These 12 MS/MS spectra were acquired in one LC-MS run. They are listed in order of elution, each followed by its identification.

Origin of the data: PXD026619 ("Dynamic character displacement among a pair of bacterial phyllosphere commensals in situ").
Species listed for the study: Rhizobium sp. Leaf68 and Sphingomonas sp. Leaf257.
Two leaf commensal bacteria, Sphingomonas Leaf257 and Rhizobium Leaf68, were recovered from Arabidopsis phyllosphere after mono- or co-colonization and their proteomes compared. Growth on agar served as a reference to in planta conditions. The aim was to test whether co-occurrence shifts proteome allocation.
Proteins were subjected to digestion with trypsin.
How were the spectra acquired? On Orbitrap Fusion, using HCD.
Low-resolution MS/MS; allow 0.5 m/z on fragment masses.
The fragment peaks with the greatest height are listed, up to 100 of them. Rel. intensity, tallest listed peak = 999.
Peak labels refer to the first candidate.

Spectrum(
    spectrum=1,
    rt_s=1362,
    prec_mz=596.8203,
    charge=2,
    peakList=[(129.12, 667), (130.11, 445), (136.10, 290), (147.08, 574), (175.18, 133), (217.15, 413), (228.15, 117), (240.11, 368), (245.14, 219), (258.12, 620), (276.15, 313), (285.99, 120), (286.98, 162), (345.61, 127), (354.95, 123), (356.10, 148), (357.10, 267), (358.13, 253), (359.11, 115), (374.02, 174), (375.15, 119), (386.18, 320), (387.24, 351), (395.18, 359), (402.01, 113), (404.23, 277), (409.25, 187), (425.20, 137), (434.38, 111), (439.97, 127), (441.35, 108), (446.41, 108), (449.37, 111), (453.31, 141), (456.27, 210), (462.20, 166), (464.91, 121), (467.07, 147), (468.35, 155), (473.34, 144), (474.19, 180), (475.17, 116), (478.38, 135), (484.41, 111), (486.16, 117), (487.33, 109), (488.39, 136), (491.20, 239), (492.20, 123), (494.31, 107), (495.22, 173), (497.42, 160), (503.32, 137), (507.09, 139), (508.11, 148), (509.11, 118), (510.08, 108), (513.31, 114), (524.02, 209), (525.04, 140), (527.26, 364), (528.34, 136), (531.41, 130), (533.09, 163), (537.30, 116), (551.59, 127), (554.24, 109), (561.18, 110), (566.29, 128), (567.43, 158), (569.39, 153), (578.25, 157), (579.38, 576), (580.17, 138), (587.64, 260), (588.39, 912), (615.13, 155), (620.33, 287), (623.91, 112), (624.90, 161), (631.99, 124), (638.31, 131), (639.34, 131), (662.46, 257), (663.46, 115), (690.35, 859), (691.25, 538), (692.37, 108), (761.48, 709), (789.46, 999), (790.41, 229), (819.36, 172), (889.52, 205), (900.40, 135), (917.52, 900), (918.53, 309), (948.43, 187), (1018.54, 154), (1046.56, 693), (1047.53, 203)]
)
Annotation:
147.08 y1
276.15 y2
404.23 y3
503.32 y4
462.20 y8 2+
456.27 b4
527.26 b5
690.35 b6
789.46 b7
395.18 b7 2+
917.52 b8
1046.56 b9
129.12 a1 or y1-H2O
1018.54 y9-H2O or a9
136.10 immonium Y
528.34 b5 13C
790.41 b7 13C
918.53 b8 13C
1047.53 b9 13C
Candidates:
1. RLGEAYVQEK	confident
Mods: none; Formula: C52H85N15O17

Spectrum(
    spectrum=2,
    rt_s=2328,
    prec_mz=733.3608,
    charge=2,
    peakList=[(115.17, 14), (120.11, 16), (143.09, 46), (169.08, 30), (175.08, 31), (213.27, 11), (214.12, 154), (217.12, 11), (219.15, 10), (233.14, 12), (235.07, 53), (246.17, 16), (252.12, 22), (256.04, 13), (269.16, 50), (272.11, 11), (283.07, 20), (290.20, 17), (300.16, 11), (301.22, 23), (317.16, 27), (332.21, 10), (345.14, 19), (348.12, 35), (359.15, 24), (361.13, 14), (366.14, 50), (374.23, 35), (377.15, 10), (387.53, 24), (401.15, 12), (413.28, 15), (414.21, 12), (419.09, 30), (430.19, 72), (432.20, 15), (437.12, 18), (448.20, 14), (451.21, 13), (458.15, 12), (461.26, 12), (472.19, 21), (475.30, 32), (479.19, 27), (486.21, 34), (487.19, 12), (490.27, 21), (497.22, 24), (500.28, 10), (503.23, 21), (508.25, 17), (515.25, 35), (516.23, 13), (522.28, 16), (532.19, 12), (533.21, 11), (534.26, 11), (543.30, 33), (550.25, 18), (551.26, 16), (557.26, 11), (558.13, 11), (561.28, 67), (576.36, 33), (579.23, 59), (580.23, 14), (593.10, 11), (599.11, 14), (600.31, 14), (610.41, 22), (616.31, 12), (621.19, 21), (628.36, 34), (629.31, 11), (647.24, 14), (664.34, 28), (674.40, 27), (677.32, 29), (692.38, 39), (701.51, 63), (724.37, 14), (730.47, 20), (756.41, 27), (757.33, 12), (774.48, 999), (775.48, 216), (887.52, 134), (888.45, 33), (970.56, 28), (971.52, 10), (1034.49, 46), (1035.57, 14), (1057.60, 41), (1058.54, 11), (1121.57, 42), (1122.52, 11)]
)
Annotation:
175.08 y1
374.23 y4
475.30 y5
576.36 y6
677.32 y7
774.48 y8
887.52 y9
1034.49 y10
143.09 b2
214.12 b3
579.23 b6
692.38 b7
756.41 y8-H2O
674.40 b7-H2O
664.34 a7
580.23 b6 13C
757.33 y8-H2O 13C
775.48 y8 13C
888.45 y9 13C
1035.57 y10 13C
Candidates:
1. AAAMSM[Oxidation]IPTTTGAAR	confident
Mods: oxidation on M6; Formula: C59H104N18O21S2

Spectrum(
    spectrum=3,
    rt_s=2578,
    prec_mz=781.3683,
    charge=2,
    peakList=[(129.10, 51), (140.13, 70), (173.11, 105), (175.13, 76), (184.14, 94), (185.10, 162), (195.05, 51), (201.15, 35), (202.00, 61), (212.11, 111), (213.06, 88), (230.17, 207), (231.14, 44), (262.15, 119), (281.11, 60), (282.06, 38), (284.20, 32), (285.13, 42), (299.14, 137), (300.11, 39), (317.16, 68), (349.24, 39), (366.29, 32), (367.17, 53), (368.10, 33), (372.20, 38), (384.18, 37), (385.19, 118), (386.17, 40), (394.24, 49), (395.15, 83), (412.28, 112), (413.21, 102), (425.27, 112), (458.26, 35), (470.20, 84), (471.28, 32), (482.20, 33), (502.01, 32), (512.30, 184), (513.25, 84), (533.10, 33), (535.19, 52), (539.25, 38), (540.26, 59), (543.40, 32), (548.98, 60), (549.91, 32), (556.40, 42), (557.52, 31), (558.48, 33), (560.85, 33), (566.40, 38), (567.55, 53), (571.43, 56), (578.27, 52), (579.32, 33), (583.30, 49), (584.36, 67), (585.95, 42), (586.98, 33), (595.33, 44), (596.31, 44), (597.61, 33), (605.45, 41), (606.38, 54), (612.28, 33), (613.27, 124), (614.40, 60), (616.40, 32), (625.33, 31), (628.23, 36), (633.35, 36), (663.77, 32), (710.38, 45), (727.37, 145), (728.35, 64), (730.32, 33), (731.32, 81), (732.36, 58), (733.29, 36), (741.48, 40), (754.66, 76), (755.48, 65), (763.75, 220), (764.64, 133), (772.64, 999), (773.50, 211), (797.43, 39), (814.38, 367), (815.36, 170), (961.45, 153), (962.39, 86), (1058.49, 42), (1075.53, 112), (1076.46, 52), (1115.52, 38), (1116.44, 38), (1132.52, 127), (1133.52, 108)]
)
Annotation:
175.13 y1
262.15 y2
425.27 y3
512.30 y4
613.27 y5
727.37 y6
814.38 y7
961.45 y8
1075.53 y9
1132.52 y10
230.17 b2
317.16 b3
595.33 y5-H2O
596.31 y5-NH3
710.38 y6-NH3
1058.49 y9-NH3
1115.52 y10-NH3
212.11 b2-H2O
299.14 b3-H2O
412.28 b4-H2O
470.20 b5-NH3
583.30 b6-H2O
584.36 b6-NH3
730.32 b7-H2O
731.32 b7-NH3
772.64 precursor-H2O 2+
471.28 b5-NH3 13C
513.25 y4 13C
614.40 y5 13C
728.35 y6 13C
815.36 y7 13C
962.39 y8 13C
1076.46 y9 13C
1133.52 y10 13C
Candidates:
1. QTSLGNFSNTSYSR	confident
Mods: none; Formula: C65H100N20O25

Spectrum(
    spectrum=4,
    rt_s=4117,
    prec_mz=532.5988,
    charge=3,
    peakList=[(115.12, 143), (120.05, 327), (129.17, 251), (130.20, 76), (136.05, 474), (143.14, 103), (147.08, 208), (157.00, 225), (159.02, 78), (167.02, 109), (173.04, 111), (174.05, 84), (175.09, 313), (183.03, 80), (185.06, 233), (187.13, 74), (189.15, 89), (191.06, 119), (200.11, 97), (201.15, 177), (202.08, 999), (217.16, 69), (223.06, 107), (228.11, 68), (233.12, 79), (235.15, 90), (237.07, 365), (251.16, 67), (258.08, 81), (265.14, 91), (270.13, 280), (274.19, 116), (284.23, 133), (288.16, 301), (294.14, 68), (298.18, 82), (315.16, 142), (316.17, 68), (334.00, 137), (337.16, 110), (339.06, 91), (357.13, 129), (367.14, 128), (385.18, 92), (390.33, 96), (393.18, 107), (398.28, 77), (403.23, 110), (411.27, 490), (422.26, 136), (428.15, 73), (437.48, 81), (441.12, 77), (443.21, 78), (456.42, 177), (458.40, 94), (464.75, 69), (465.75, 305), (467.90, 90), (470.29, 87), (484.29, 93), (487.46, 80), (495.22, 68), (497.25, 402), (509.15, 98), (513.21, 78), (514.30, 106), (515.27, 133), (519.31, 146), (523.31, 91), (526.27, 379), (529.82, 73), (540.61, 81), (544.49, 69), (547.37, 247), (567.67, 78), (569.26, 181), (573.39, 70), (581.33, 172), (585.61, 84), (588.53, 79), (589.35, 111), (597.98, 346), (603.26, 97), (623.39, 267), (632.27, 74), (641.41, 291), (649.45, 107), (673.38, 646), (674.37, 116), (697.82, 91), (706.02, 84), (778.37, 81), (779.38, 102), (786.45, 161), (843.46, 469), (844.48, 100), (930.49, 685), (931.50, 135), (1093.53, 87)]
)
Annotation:
175.09 y1
274.19 y2
411.27 y3
526.27 y4
673.38 y5
337.16 y5 2+
786.45 y6
843.46 y7
422.26 y7 2+
930.49 y8
465.75 y8 2+
1093.53 y9
547.37 y9 2+
597.98 y10 2+
641.41 y11 2+
697.82 y12 2+
202.08 b2
315.16 b3
632.27 y11-H2O 2+
185.06 b2-NH3
298.18 b3-NH3
385.18 b4-NH3
120.05 immonium F
136.05 immonium Y
674.37 y5 13C
844.48 y7 13C
931.50 y8 13C
Candidates:
1. SNLSTYSGLFDHVR	confident
Mods: none; Formula: C70H106N20O23

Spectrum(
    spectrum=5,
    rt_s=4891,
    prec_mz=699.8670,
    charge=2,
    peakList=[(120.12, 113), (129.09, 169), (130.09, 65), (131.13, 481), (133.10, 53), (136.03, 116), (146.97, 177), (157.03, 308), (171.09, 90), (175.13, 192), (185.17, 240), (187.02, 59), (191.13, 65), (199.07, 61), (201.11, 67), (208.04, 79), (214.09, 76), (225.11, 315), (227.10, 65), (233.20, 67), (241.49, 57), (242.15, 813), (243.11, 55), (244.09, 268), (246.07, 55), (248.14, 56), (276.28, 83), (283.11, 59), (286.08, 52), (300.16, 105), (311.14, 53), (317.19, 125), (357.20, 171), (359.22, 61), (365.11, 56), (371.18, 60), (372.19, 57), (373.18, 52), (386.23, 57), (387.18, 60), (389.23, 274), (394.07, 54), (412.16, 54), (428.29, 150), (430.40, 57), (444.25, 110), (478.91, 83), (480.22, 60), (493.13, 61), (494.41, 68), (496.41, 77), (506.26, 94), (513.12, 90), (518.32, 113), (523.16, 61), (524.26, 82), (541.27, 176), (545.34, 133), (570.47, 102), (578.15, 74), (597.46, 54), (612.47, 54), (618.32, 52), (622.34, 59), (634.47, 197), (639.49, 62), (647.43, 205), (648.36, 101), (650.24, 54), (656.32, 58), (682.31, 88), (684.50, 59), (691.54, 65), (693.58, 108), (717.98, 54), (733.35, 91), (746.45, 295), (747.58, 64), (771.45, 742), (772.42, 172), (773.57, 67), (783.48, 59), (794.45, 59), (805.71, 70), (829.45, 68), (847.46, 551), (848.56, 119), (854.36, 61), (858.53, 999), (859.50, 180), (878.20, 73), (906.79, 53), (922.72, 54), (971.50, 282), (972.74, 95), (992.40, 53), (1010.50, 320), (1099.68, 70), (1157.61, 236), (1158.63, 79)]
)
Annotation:
175.13 y1
276.28 y2
518.32 y4
647.43 y5
746.45 y6
847.46 y7
1010.50 y8
1157.61 y9
242.15 b2
157.03 y1-H2O
829.45 y7-H2O
570.47 y9-H2O 2+
634.47 y10-H2O 2+
225.11 b2-NH3
214.09 a2
524.26 a4
389.23 y3 or b3
120.12 immonium F
136.03 immonium Y
648.36 y5 13C
747.58 y6 13C
848.56 y7 13C
1158.63 y9 13C
Candidates:
1. LQFYTVEELTR	confident
Mods: none; Formula: C64H99N15O20

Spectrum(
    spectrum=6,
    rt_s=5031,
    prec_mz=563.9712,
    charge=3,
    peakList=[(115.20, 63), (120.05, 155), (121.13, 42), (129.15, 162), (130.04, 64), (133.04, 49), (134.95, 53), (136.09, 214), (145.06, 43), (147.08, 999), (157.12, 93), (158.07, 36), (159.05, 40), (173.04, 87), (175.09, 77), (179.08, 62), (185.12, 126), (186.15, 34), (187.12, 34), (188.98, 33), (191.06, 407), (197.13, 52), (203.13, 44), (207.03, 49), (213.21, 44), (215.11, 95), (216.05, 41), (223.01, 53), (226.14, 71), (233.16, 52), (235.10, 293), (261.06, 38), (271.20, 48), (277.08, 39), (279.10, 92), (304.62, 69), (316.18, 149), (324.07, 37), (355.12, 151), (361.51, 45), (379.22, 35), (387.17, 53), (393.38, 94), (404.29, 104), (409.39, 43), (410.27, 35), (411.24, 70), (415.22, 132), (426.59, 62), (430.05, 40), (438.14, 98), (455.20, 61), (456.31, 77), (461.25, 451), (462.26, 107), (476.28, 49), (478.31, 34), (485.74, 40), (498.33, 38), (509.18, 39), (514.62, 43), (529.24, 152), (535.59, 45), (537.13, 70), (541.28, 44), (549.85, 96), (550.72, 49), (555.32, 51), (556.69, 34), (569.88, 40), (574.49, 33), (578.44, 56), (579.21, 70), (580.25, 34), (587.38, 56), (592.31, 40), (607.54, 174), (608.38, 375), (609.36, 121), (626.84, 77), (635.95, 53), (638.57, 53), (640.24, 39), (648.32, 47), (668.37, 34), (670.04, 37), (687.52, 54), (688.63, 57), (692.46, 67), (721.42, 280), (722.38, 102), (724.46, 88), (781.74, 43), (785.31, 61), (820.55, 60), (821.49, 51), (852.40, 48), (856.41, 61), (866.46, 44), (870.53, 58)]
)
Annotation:
175.09 y1
404.29 y4
461.25 y5
608.38 y6
721.42 y7
820.55 y8
185.12 b2
316.18 b3
415.22 b4
870.53 b8
157.12 a2 or y1-H2O
120.05 immonium F
462.26 y5 13C
609.36 y6 13C
722.38 y7 13C
Candidates:
1. IAMVPQETVIFGASAR	confident
Mods: none; Formula: C75H124N20O22S

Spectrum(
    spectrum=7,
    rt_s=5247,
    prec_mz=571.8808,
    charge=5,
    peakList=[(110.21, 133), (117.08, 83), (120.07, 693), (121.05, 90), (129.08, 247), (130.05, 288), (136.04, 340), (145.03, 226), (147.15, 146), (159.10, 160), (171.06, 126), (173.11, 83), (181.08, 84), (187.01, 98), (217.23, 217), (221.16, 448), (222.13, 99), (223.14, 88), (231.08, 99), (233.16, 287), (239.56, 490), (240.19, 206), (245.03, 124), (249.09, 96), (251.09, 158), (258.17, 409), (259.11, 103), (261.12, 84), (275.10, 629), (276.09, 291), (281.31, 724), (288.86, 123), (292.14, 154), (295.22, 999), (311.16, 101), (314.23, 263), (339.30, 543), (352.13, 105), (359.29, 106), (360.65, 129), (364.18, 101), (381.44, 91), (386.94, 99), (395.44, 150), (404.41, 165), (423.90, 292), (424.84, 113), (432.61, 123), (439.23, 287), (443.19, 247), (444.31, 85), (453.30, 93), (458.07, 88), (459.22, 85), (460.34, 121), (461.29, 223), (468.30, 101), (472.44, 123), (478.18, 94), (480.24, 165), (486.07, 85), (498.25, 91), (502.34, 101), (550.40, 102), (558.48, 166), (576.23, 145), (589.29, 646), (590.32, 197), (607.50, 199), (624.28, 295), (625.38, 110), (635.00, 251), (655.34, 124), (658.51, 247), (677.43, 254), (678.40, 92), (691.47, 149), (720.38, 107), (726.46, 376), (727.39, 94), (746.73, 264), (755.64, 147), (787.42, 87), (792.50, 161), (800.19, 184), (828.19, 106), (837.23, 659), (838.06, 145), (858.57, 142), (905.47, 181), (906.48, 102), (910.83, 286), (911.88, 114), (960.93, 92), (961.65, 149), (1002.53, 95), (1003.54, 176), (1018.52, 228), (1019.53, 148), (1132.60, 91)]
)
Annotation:
147.15 y1
439.23 y3
576.23 y4
677.43 y5
339.30 y5 2+
792.50 y6
905.47 y7
1018.52 y8
691.47 y11 2+
755.64 y12 2+
837.23 y13 2+
960.93 y15 2+
275.10 b2
231.08 b3 2+
589.29 b4
295.22 b4 2+
720.38 b5
360.65 b5 2+
404.41 b6 2+
468.30 b8 2+
130.05 y1-NH3
258.17 y2-H2O
443.19 b3-H2O
461.29 b3 or y11 3+
120.07 immonium F
136.04 immonium Y
159.10 immonium W
444.31 b3-H2O 13C
590.32 b4 13C
678.40 y5 13C
906.48 y7 13C
1019.53 y8 13C
Candidates:
1. HHWQMSGATFYQLHLLLDTHYEK	confident
Mods: none; Formula: C132H187N35O35S

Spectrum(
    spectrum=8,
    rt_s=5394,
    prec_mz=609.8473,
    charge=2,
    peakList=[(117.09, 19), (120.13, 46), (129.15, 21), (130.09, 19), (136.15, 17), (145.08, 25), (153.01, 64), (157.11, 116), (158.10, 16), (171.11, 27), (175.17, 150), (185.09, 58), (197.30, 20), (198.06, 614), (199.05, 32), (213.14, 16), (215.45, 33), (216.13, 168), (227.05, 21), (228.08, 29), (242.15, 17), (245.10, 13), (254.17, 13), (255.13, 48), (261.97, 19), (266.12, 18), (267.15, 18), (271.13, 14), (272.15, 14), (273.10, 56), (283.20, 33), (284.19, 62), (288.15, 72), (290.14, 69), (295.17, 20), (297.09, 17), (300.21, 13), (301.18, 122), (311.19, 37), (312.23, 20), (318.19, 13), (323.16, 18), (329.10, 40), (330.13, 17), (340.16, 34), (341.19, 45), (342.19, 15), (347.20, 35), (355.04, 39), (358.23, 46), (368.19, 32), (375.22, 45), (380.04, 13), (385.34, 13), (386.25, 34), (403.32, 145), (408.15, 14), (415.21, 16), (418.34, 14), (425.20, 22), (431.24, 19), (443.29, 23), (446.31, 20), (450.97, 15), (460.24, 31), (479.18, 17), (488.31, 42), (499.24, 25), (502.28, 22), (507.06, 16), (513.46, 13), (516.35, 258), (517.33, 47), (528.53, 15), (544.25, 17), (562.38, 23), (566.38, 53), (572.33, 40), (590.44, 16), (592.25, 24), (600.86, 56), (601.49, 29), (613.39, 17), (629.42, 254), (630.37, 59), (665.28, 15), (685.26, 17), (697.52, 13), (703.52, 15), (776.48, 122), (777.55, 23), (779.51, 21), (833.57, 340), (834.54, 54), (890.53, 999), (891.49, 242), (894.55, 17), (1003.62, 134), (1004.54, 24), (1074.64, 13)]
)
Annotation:
175.17 y1
290.14 y2
403.32 y3
516.35 y4
629.42 y5
776.48 y6
833.57 y7
890.53 y8
1003.62 y9
502.28 y9 2+
145.08 b2
216.13 b3
443.29 b6
157.11 y1-H2O
273.10 y2-NH3
499.24 y4-NH3
198.06 b3-H2O
311.19 b4-H2O
368.19 b5-H2O
425.20 b6-H2O
572.33 b7-H2O
301.18 a4
358.23 a5
600.86 precursor-H2O 2+
120.13 immonium F
517.33 y4 13C
630.37 y5 13C
777.55 y6 13C
834.54 y7 13C
891.49 y8 13C
1004.54 y9 13C
Candidates:
1. GSALGGFILIDR	confident
Mods: none; Formula: C55H91N15O16

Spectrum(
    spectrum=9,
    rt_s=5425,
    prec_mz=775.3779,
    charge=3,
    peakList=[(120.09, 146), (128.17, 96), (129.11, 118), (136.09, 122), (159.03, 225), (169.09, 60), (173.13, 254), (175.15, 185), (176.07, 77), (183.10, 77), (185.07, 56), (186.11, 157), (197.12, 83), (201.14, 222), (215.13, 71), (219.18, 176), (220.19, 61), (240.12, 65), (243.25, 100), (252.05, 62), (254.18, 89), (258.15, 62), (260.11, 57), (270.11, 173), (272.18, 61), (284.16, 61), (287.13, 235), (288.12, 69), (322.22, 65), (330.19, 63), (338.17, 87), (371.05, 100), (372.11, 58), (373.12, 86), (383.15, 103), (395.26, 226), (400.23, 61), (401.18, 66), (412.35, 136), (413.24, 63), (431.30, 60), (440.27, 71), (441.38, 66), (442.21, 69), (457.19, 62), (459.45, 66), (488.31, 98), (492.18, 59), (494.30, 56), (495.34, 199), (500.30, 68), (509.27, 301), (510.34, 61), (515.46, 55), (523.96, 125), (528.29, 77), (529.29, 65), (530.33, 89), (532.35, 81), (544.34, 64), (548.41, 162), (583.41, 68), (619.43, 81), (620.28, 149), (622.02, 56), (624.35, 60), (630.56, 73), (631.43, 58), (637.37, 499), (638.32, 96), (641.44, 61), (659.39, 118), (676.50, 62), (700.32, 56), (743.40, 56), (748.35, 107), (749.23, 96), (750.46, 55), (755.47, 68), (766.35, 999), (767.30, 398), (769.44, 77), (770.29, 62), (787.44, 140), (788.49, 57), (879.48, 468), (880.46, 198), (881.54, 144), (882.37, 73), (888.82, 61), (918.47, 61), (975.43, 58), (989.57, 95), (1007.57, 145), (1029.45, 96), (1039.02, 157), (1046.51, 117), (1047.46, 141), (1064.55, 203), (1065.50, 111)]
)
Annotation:
175.15 y1
338.17 y2
395.26 y3
509.27 y4
637.37 y5
766.35 y6
879.48 y7
1007.57 y8
1064.55 y9
583.41 y10 2+
201.14 b2
401.18 b4
530.33 b5
787.44 b7
918.47 b8
989.57 b9
1046.51 b10
523.96 b10 2+
620.28 y5-NH3
748.35 y6-H2O
183.10 b2-H2O
270.11 b3-H2O
641.44 b6-H2O
173.13 a2
260.11 a3
659.39 b6 or b13 2+
136.09 immonium Y
510.34 y4 13C
638.32 y5 13C
767.30 y6 13C
788.49 b7 13C
880.46 y7 13C
1065.50 y9 13C
Candidates:
1. VTSLEEQMAGLTGQIEQNGYR	confident
Mods: none; Formula: C97H158N28O36S

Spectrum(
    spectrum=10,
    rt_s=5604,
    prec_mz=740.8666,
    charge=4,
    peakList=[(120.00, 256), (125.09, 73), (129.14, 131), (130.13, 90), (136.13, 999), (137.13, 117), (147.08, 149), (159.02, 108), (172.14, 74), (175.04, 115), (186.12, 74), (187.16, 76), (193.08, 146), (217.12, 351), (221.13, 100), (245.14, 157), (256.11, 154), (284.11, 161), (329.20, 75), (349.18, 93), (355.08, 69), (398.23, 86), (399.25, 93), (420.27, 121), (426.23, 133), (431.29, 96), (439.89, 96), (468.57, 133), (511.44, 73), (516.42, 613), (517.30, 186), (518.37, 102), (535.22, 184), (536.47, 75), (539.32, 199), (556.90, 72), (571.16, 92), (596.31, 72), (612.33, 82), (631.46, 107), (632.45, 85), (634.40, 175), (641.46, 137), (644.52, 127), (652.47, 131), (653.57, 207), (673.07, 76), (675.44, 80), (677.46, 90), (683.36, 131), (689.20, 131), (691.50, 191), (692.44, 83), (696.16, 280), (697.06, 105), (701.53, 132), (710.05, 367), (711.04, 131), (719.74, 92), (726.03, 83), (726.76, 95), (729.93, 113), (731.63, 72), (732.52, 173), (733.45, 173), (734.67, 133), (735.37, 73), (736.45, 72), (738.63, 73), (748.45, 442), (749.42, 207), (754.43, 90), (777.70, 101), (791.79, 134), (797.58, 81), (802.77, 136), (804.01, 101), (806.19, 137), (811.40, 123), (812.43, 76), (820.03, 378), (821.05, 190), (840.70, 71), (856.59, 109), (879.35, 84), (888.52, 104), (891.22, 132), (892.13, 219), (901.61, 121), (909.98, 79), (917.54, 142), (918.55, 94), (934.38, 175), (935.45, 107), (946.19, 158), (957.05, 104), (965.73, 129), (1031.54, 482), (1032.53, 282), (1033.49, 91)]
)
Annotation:
147.08 y1
349.18 y3
420.27 y4
535.22 y5
634.40 y6
748.45 y7
934.38 y8
1031.54 y9
516.42 y9 2+
245.14 b2
431.29 b4
596.31 b10 2+
653.57 b11 2+
710.05 b12 2+
820.03 b14 2+
901.61 b15 2+
965.73 b16 2+
738.63 b18 3+
129.14 y1-H2O
217.12 a2
120.00 immonium F
136.13 immonium Y
159.02 immonium W
749.42 y7 13C
935.45 y8 13C
1032.53 y9 13C
Candidates:
1. MLADKDRIFTNLYGYQPWNVDAAMK	confident
Mods: none; Formula: C134H202N34O38S2

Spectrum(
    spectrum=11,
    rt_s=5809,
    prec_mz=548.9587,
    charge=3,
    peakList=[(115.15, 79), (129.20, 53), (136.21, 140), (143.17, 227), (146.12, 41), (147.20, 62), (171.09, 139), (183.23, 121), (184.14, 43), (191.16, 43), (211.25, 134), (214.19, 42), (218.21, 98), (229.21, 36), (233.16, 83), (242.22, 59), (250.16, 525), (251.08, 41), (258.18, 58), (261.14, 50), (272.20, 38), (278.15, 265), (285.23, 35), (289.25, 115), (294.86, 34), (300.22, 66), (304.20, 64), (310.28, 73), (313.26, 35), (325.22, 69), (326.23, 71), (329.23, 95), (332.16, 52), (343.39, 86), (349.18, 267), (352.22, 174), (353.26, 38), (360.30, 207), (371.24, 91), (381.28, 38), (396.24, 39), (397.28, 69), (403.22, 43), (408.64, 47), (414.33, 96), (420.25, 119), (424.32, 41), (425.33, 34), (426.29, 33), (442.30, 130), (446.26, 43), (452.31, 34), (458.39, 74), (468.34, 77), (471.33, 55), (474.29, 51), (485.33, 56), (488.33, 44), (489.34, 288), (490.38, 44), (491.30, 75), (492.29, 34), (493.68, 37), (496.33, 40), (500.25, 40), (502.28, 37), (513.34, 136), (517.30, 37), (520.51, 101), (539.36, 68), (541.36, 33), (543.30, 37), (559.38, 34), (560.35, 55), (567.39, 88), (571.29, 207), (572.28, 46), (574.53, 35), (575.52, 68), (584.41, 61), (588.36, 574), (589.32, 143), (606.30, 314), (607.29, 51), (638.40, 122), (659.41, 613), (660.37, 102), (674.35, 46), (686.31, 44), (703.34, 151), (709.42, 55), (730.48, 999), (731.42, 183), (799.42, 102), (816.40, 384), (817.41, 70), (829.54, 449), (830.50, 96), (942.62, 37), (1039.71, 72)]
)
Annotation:
147.20 y1
218.21 y2
289.25 y3
360.30 y4
489.34 y5
588.36 y6
659.41 y7
730.48 y8
829.54 y9
942.62 y10
1039.71 y11
278.15 b2
349.18 b3
420.25 b4
491.30 b5
606.30 b6
703.34 b7
352.22 b7 2+
816.40 b8
272.20 y3-NH3
471.33 y5-H2O
571.29 y6-NH3
261.14 b2-NH3
332.16 b3-NH3
403.22 b4-NH3
686.31 b7-NH3
799.42 b8-NH3
250.16 a2
520.51 y11 2+ or b11-H2O 2+
136.21 immonium Y
490.38 y5 13C
492.29 b5 13C
572.28 y6-NH3 13C
589.32 y6 13C
607.29 b6 13C
660.37 y7 13C
731.42 y8 13C
817.41 b8 13C
830.50 y9 13C
Candidates:
1. NYAAADPLVAAVEAAAK	confident
Mods: none; Formula: C73H117N19O24

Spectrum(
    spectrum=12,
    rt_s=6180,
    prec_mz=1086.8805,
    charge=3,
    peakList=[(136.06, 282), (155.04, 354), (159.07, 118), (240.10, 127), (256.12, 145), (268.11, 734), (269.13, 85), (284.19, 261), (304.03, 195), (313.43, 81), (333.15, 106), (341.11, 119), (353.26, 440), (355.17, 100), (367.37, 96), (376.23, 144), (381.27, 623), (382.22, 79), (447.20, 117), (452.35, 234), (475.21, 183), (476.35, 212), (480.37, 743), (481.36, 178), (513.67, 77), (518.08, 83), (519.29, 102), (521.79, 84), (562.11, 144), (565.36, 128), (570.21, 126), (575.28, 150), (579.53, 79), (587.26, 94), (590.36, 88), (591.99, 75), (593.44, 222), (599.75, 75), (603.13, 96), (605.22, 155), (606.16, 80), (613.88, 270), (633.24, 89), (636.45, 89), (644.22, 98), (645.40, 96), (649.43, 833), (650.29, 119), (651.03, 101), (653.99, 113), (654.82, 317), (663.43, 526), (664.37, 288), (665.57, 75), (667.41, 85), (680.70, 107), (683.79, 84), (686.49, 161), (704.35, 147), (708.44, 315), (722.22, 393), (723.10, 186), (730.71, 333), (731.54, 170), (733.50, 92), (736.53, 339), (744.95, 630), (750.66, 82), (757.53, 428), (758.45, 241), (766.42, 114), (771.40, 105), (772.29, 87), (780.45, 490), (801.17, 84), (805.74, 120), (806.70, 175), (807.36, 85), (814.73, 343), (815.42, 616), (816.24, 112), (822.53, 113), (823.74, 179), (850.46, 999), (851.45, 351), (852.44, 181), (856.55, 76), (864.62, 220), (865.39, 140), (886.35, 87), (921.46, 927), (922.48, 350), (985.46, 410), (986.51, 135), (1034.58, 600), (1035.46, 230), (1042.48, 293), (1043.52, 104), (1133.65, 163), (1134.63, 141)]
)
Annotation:
333.15 y3
475.21 y5
590.36 y6
850.46 y8
921.46 y9
1034.58 y10
1133.65 y11
757.53 y15 2+
708.44 b7
985.46 b9
1042.48 b10
521.79 b10 2+
663.43 b12 2+
744.95 b13 2+
780.45 b14 2+
864.62 b16-H2O 2+
136.06 immonium Y
159.07 immonium W
851.45 y8 13C
922.48 y9 13C
986.51 b9 13C
1035.46 y10 13C
1043.52 b10 13C
1134.63 y11 13C
Candidates:
1. VGAQHSQNYGPWYASVPGLIVIAPYDAADAK	confident
Mods: none; Formula: C150H220N38O44